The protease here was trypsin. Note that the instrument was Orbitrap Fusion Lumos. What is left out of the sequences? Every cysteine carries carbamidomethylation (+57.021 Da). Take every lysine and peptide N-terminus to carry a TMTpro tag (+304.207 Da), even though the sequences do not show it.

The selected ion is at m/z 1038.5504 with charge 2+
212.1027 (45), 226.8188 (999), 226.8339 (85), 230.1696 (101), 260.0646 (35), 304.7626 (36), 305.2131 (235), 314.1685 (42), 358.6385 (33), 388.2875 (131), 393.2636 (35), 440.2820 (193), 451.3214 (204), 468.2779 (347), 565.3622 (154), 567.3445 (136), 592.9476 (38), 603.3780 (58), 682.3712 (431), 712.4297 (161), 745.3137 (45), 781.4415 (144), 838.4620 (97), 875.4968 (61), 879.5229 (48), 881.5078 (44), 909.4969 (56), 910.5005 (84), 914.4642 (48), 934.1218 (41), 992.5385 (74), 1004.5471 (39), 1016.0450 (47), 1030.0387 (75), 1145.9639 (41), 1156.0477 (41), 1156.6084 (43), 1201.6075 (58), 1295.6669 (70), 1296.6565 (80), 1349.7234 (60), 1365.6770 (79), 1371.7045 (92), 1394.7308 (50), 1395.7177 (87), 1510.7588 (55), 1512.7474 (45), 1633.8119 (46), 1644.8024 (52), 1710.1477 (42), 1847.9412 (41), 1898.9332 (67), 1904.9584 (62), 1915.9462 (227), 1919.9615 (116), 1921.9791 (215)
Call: YVDVGAT[Formyl]YYFNK - 0.70
Observed mass: 2075.086 Da
Peak annotations:
tag ion: 305.2131
int VDV: 314.1685
a1: 440.2820
y1: 451.3214
b1: 468.2779
y2: 565.3622
b2: 567.3445
b3: 682.3712
y3: 712.4297
b4: 781.4415
b5: 838.4620
y4: 875.4968
a6: 881.5078
b6: 909.4969
precursor-NH3++: 1030.0387
b8: 1201.6075
y8: 1295.6669
y9: 1394.7308